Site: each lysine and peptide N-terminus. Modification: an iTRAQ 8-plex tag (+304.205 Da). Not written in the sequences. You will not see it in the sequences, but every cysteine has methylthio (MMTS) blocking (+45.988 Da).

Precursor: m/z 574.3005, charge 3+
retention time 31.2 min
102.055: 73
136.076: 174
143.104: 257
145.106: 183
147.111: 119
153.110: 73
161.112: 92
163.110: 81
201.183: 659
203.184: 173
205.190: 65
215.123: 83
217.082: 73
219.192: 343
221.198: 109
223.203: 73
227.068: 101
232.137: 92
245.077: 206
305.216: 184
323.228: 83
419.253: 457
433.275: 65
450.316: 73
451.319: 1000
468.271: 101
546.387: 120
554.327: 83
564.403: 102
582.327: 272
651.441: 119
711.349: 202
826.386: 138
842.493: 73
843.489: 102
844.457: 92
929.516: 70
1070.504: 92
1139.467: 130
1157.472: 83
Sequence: NYEDEDSLK
Match confidence: firm, 99%
Modified residues: only the fixed ones
Formula: C60[13C]14H117N17[15N]2O27
Monoisotopic mass: 1719.8777 Da
Bonds covered: 7 of 8
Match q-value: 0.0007
Protein match: DNA topoisomerase 2-alpha (TOP2A, P11388)
Location: 521-529
Interpreted peaks: 451.32 y1, 564.40 y2, 651.44 y3, 419.25 b1, 582.33 b2, 711.35 b3, 826.39 b4, 1157.47 b7, 546.39 y2-18, 1139.47 b7-18, 554.33 a2, 217.08 ED-28 internal, 227.07 ED-18 internal, 245.08 ED internal, 102.06 immonium E, 136.08 immonium Y

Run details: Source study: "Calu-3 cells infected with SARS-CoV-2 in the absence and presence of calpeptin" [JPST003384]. The sample comes from Homo sapiens. Sample details: strain: Calu-3; material: cells. Cleaved with trypsin. The measurements were made on TripleTOF 5600.